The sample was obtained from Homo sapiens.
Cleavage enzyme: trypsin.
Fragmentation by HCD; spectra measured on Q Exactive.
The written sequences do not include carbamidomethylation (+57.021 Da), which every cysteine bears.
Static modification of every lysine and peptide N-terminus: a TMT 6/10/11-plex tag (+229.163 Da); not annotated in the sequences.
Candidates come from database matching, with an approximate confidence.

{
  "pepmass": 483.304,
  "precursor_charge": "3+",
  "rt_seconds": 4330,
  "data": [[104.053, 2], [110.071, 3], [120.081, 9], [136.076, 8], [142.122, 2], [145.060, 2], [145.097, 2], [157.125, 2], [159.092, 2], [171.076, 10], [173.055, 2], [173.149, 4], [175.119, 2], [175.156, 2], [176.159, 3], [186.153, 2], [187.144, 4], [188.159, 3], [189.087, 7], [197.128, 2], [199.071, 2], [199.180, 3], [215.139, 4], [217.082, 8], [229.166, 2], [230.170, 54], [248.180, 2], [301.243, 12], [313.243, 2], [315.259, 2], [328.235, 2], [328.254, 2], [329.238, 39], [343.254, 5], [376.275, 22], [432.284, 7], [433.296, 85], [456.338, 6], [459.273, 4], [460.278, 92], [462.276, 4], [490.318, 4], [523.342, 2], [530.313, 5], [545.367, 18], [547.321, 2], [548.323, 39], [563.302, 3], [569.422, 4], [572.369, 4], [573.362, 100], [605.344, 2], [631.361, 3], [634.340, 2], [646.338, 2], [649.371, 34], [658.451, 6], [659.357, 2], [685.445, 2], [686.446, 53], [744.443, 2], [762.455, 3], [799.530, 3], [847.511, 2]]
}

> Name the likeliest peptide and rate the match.
1) VMILITDGK (very high)

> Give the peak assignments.
  376.275 y1
  433.296 y2
  548.323 y3
  649.371 y4
  762.455 y5
  329.238 b1
  460.278 b2
  573.362 b3
  686.446 b4
  799.530 b5
  530.313 y3-H2O
  631.361 y4-H2O
  744.443 y5-H2O
  301.243 a1
  432.284 a2
  545.367 a3
  658.451 a4
  145.060 internal DG-CO
  173.055 internal DG
  187.144 internal IT-CO
  189.087 internal TD-CO
  197.128 internal IT-H2O
  199.071 internal TD-H2O
  215.139 internal IT
  217.082 internal TD
  104.053 immonium M
  230.170 cleaved tag

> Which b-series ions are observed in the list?
b1, b2, b3, b4 and b5.

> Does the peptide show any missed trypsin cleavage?
None present.

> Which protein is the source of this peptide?
Collagen alpha-1(XII) chain (COL12A1, Q99715), residues 544 to 552.

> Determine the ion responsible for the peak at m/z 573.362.
The peak at m/z 573.362 belongs to b3, i.e. the first 3 residues (VMI), charge 1+.